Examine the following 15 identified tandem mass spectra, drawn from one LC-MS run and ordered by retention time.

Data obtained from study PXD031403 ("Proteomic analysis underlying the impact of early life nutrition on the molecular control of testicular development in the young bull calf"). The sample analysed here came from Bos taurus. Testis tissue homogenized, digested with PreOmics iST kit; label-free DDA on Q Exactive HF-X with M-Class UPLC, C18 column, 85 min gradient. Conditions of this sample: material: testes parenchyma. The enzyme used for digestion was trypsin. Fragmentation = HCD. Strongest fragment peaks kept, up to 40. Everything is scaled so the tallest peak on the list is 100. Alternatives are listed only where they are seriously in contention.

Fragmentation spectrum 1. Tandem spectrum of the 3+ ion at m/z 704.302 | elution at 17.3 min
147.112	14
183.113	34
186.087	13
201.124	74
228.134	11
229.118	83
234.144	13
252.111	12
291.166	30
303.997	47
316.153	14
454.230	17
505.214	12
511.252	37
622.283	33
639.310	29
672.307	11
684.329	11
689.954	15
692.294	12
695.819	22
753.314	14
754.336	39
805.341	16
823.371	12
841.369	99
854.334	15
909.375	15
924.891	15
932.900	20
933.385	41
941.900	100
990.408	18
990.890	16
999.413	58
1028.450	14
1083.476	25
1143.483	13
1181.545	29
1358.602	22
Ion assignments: 147.112 = y1 +K; 234.144 = y2 +S; 291.166 = y3 +G; 454.230 = y4 +Y; 511.252 = y5 +G; 639.310 = y6 +Q; 754.336 = y7 +D; 841.369 = y8 +S; 1083.476 = y11 +GGQ; 1358.602 = y14 +SST; 805.341 = y16++ +NH; 941.900 = y19++ +SAD; 999.413 = y20++ +D; 229.118 = b2 +LD; 316.153 = b3 +S; 753.314 = b7; 622.283 = y6-NH3; 823.371 = y8-H2O; 505.214 = y10-NH3++; 854.334 = y17-NH3++; 932.900 = y19-H2O++; 933.385 = y19-NH3++; 990.408 = y20-H2O++; 990.890 = y20-NH3++; 909.375 = b9-H2O; 201.124 = a2; 186.087 = internal GQ; 252.111 = internal NH
Top candidate: LDSADNHSSTGGQSDQGYGSK - 99%
Mods: none
Protein: DENN domain containing 4C (DENND4C, F1N032)
Residues whose order the peaks leave open: A4-D5, N6-H7, S8-T10, G11-Q13

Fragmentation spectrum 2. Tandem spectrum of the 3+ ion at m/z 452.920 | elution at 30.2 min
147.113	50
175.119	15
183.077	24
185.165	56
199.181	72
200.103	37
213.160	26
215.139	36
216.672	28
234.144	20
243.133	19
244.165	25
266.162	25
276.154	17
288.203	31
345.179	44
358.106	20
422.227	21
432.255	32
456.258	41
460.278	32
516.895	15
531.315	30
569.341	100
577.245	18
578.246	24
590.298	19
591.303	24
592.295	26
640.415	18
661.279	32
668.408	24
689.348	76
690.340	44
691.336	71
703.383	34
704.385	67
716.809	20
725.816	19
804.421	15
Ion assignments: 147.113 = y1 +K; 592.295 = y5; 689.348 = y6 +P; 345.179 = y6++; 456.258 = b4; 569.341 = b5 +L; 668.408 = b6 +V; 640.415 = a6
Top candidate: VRAELVPSQETK - 90%
Mods: none
Protein: Nuclear autoantigenic sperm protein (NASP, Q2T9P4)
Residues whose order the peaks leave open: V1-E4, S8-T11

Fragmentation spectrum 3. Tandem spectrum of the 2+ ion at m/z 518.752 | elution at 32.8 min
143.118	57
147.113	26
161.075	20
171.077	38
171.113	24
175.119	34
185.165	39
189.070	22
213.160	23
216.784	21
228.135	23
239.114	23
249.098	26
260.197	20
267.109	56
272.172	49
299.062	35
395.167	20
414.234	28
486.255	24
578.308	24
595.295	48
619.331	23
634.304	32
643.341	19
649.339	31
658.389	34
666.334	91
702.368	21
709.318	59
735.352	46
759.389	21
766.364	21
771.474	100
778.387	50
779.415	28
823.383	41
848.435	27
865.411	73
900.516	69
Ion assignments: 147.113 = y1 +K; 634.304 = y6; 735.352 = y7 +T; 848.435 = y8 +L; 189.070 = b2 +GM; 161.075 = a2
Top candidate: GMLTAATEDK - 90%
Mods: none
Protein: Phosphatidate cytidylyltransferase 2 (CDS2, A0JNC1)
Residues whose order the peaks leave open: G1-M2, A5-D9
Likely interfering peptide: HQALQAEIAGHEPR (3+, m/z 519.60): 175.119 = y1; 272.172 = y2; 578.308 = b5; 595.295 = y5; 649.339 = b6; 666.334 = y6; 778.387 = b7; 779.415 = y7

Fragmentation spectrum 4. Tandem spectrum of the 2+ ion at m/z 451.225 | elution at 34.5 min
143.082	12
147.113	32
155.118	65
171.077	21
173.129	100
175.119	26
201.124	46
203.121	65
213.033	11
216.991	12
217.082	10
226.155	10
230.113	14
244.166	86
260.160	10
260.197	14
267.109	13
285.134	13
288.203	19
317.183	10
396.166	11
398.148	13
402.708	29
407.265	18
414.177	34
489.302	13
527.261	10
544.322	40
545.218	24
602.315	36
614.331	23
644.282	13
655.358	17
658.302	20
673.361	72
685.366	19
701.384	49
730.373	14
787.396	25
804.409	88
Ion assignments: 175.119 = y1 +R; 288.203 = y2 +L; 614.331 = y4 +YY; 685.366 = y5 +A; 217.082 = b2 +ES
Top candidate: ESAYYLR - 90%
Mods: none
Protein: Torsin-1A-interacting protein 1 (TOR1AIP1, F1N4E5)
Residues whose order the peaks leave open: E1-S2

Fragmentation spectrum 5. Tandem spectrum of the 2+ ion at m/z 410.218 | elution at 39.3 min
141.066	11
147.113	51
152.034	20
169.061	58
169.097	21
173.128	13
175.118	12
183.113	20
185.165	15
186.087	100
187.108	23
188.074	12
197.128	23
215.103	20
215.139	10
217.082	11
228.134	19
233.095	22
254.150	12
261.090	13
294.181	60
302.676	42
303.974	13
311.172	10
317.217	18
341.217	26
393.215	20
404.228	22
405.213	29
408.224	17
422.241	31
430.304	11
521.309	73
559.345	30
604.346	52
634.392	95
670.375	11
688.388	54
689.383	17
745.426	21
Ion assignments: 147.113 = y1 +K; 317.217 = y3 +GL; 430.304 = y4 +I; 559.345 = y5 +E; 688.388 = y6 +E; 261.090 = b2 +ME; 670.375 = y6-H2O; 233.095 = a2
Top candidate: MEEIGLK - 99%
Mods: none
Protein: PRA1 family protein 3 (ARL6IP5, Q5E9M1)
Residues whose order the peaks leave open: G5-L6

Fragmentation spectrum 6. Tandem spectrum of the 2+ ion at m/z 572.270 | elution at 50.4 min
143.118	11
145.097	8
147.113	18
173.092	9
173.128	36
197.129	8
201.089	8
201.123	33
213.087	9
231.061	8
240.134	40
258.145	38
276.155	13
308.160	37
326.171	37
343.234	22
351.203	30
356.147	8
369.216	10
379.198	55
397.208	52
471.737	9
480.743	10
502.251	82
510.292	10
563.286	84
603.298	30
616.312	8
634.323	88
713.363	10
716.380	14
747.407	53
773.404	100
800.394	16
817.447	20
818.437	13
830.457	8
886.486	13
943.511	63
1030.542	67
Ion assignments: 147.113 = y1 +K; 713.363 = y6; 800.394 = y7 +S; 231.061 = b2 +DD; 258.145 = y2-NH3
Top candidate: DDLSFAGYQK - 90%
Mods: none
Protein: Twinfilin actin binding protein 2 (TWF2, A0AAA9RYK0)
Residues whose order the peaks leave open: F5-Q9
Likely interfering peptide: ISGLGLTPEEK (2+, m/z 572.32): 201.123 = b2; 276.155 = y2; 502.251 = y4; 603.298 = y5; 716.380 = y6; 773.404 = y7; 886.486 = y8; 943.511 = y9; 1030.542 = y10

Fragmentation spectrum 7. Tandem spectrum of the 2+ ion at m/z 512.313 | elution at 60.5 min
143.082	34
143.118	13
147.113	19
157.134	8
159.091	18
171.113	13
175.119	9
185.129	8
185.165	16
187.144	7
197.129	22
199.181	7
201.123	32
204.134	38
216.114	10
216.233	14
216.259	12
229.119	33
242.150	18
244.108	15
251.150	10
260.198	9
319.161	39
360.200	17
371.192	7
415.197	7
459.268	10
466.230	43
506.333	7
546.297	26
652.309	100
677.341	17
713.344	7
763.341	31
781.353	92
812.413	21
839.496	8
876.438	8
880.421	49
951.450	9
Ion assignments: 147.113 = y1 +K; 260.198 = y2 +L; 839.496 = y7; 185.129 = b2 +LA; 157.134 = a2
Top candidate: LAELSLHLK - 90%
Mods: none
Protein: Calcium-binding and coiled-coil domain-containing protein 1 (CALCOCO1, Q2KJ21)
Residues whose order the peaks leave open: L1-A2, E3-H7

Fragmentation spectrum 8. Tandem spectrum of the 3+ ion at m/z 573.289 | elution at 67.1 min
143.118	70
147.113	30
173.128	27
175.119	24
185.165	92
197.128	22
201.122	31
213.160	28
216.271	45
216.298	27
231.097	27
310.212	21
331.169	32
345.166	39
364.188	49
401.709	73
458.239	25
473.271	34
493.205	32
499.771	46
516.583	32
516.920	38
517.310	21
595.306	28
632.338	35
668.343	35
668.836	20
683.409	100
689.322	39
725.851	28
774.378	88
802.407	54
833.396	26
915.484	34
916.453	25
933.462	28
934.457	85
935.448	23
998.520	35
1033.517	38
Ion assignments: 175.119 = y1 +R; 517.310 = y4 +TIQ; 632.338 = y5 +D; 668.343 = y11++; 725.851 = y12++ +D; 774.378 = y13++ +P; 143.118 = a2
Top candidate: GIPDDRDGLFDTIQR - 90%
Mods: none
Residues whose order the peaks leave open: G1-I2, D5-F10, T12-Q14

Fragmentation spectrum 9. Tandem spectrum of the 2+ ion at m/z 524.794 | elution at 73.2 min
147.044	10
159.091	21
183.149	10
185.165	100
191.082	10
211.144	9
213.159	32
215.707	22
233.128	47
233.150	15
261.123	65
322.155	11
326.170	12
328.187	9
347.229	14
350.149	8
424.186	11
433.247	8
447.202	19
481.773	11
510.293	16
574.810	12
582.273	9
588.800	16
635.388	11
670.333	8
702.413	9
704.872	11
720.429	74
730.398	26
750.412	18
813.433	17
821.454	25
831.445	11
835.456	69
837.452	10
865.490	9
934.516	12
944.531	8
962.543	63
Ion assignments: 635.388 = y5; 750.412 = y6 +D; 821.454 = y7 +A
Top candidate: GGIADALLYR - 90%
Mods: none
Residues whose order the peaks leave open: G1-I3, A6-R10
Likely interfering peptide: LVDPLYSIK (2+, m/z 524.31): 213.159 = b2; 328.187 = b3; 347.229 = y3; 510.293 = y4; 720.429 = y6; 835.456 = y7

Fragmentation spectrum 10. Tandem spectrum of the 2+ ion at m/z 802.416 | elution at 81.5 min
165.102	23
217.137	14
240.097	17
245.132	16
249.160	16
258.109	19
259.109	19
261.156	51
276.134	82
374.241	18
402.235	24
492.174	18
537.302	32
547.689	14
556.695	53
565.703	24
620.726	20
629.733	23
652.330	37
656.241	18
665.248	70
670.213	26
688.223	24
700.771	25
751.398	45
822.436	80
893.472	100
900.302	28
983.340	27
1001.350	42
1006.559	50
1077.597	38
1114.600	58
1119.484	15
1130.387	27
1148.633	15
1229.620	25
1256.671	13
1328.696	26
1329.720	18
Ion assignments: 1114.600 = y10; 1229.620 = y11 +D; 276.134 = b2 +FQ; 1328.696 = b12; 259.109 = b2-NH3
Top candidate: FQVDPSGEIIELEK - 90%
Mods: none
Protein: MYG1 exonuclease (MYG1, Q58DG1)
Residues whose order the peaks leave open: F1-Q2, P5-L12, E13-K14
Likely interfering peptide: EPAC[+57.0215]DDPDTEQAALAAVDYINK (3+, m/z 802.70): 261.156 = y2; 374.241 = y3; 537.302 = y4; 652.330 = y5; 688.223 = b6; 751.398 = y6; 822.436 = y7; 893.472 = y8; 900.302 = b8; 1001.350 = b9; 1006.559 = y9; 1077.597 = y10; 1130.387 = b10; 1148.633 = y11

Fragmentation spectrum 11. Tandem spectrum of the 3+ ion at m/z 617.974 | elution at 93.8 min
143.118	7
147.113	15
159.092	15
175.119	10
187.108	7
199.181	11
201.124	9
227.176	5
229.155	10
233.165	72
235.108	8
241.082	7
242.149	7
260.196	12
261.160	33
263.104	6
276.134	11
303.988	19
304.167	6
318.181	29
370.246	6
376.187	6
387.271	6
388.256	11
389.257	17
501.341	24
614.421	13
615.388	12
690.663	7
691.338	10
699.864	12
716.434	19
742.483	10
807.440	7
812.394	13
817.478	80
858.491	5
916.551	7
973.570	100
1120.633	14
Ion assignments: 147.113 = y1 +K; 260.196 = y2 +L; 388.256 = y3 +Q; 501.341 = y4 +L; 614.421 = y5 +L; 742.483 = y6 +Q; 370.246 = y3-H2O; 187.108 = a2
Top candidate: VDMTFEEEEQLLQLK - 90%
Mods: none
Residues whose order the peaks leave open: V1-E9
Likely interfering peptide: IFGVTTLDIVR (2+, m/z 617.36): 175.119 = y1; 261.160 = b2; 318.181 = b3; 387.271 = y3; 716.434 = y6; 817.478 = y7; 916.551 = y8; 973.570 = y9; 1120.633 = y10

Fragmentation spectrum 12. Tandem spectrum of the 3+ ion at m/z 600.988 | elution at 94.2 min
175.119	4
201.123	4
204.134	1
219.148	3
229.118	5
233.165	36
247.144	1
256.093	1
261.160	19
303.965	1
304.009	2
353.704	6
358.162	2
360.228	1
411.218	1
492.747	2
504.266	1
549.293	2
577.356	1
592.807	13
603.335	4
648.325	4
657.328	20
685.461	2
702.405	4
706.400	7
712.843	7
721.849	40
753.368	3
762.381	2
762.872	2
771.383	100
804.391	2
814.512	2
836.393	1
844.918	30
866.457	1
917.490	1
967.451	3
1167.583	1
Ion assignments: 504.266 = y4; 603.335 = y5 +V; 702.405 = y6 +V; 917.490 = y8 +SQ; 771.383 = b7; 753.368 = b7-H2O; 866.457 = b8-H2O; 762.381 = b14-H2O++; 762.872 = b14-NH3++; 358.162 = internal DEL
Top candidate: NLTHFASLSQVVDELK - 90%
Mods: none
Protein: EPM2A interacting protein 1 (EPM2AIP1, A0AAA9T2N9)
Residues whose order the peaks leave open: N1-S7, S9-Q10, D13-K16

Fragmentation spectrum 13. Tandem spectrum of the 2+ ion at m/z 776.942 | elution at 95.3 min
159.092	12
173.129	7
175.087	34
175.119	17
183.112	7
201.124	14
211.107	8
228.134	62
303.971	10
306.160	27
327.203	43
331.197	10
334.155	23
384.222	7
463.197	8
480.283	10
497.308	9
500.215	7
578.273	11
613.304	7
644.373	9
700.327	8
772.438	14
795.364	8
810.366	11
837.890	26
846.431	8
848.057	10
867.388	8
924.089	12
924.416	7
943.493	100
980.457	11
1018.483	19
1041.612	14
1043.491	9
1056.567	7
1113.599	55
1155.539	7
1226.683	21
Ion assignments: 331.197 = y3 +SPK; 943.493 = y8; 1056.567 = y9 +I; 1113.599 = y10 +G; 1226.683 = y11 +I; 228.134 = b2 +LN; 327.203 = b3 +V; 497.308 = b5 +IG; 211.107 = b2-NH3; 480.283 = b5-NH3; 173.129 = internal IS-CO; 183.112 = internal IS-H2O; 201.124 = internal IS; 384.222 = internal NVIG; 500.215 = internal IPC[+57.0215]E; 613.304 = internal PC[+57.0215]EII
Top candidate: LNVIGIPC[+57.0215]EIISPK - 99%
Mods: carbamidomethylation on C8
Protein: Pyruvate dehydrogenase phosphatase regulatory subunit, mitochondrial (PDPR, O46504)
Residues whose order the peaks leave open: L1-N2, P7-I11, S12-K14

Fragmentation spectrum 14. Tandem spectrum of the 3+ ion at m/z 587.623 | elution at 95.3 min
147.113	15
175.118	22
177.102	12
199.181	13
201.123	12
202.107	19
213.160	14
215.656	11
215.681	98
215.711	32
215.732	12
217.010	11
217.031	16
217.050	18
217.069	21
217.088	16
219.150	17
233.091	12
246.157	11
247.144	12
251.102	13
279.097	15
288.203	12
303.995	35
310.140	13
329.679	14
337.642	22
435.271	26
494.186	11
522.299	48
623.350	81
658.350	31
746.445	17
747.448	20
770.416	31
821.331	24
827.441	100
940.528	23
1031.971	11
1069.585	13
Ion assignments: 175.118 = y1 +R; 288.203 = y2 +I; 435.271 = y3 +F; 522.299 = y4 +S; 623.350 = y5 +T; 770.416 = y6 +F; 827.441 = y7 +G; 940.528 = y8 +L; 279.097 = b2 +YD; 494.186 = b4 +TN; 821.331 = b7 +PTE; 251.102 = a2
Top candidate: YDTNPTELGFTSFIR - 99%
Mods: none
Protein: Protein disulfide-isomerase A5 (PDIA5, Q2KIL5)
Residues whose order the peaks leave open: Y1-D2, T3-N4, P5-E7

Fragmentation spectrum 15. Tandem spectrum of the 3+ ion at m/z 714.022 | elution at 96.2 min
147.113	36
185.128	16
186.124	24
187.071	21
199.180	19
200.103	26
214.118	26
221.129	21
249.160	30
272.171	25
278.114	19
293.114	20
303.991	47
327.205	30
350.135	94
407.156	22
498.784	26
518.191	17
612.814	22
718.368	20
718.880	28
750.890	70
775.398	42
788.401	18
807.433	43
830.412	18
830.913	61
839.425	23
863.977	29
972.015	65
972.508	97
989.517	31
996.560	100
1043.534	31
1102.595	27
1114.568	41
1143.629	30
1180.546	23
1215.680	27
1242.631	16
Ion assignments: 147.113 = y1 +K; 996.560 = y8; 498.784 = y8++; 1143.629 = y9 +F; 718.368 = y11++ +YE; 775.398 = y12++ +N; 839.425 = y13++ +Q; 187.071 = b2 +AD; 350.135 = b3 +Y; 830.412 = y13-H2O++; 830.913 = y13-NH3++; 407.156 = internal NYE
Top candidate: ADYLQNYEFPHLQNFIK - 99%
Mods: none
Protein: Bis(5'-adenosyl)-triphosphatase ENPP4 (ENPP4, A2VDP5)
Residues whose order the peaks leave open: A1-D2, Y7-E8, P10-I16